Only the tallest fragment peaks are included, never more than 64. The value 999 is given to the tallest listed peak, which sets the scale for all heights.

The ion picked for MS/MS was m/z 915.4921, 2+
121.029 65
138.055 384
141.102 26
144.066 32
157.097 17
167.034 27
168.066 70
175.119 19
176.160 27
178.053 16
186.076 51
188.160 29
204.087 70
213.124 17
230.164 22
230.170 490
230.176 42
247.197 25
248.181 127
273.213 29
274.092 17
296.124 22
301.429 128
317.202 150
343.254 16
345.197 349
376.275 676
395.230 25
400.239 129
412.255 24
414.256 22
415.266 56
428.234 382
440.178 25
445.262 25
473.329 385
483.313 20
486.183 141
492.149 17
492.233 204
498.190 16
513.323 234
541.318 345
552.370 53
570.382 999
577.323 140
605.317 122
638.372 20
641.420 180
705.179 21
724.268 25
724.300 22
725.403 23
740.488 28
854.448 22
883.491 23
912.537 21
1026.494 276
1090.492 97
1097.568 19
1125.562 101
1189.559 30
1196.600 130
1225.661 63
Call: [TMT6plex]-DM[Oxidation]LPSEGDVAPPK[TMT6plex]
Chance of being right: 99%
Mods: a TMT 6/10/11-plex tag on the N-terminus, oxidation on M2 and a TMT 6/10/11-plex tag on K13
Calculated monoisotopic mass: 1828.9646 Da
Precursor mass error: +2.7 ppm
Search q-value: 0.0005
From protein: Capping protein inhibiting regulator of actin like (Cracdl, E9Q3M9)
Protein positions: 484-496
Measured neutral mass: 1828.970 Da
Residues the ladder does not order: P4-E6, G7-D8
Assignments: 376.28 (y1 +K[TMT6plex]), 473.33 (y2 +P), 570.38 (y3 +P), 641.42 (y4 +A), 740.49 (y5 +V), 912.54 (y7 +GD), 1225.66 (y10 +PSE), 345.20 (b1 +[TMT6plex]-D), 492.23 (b2 +M[Oxidation]), 605.32 (b3 +L), 1090.49 (b8), 1189.56 (b9 +V), 552.37 (y3-H2O), 428.23 (b2-CH4SO), 541.32 (b3-CH4SO), 638.37 (b4-CH4SO), 725.40 (b5-CH4SO), 854.45 (b6-CH4SO), 1026.49 (b8-CH4SO), 1125.56 (b9-CH4SO), 1196.60 (b10-CH4SO), 317.20 (a1), 577.32 (a3), 883.49 (prec-CH4SO++), 486.18 (PSEGD internal), 230.17 (intact tag)

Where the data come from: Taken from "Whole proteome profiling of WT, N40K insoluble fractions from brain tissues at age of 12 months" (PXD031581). The origin of the sample is Mus musculus. Sample conditions: run type: fraction series; material: hippocampus; time: 12 months of age; extract: RIPA-insoluble fraction (8 M urea, 2% SDS); tmt mix: wild type and N40K transgenic; fraction: 32. Digest: trypsin. Recorded with HCD fragmentation (instrument: Q Exactive HF).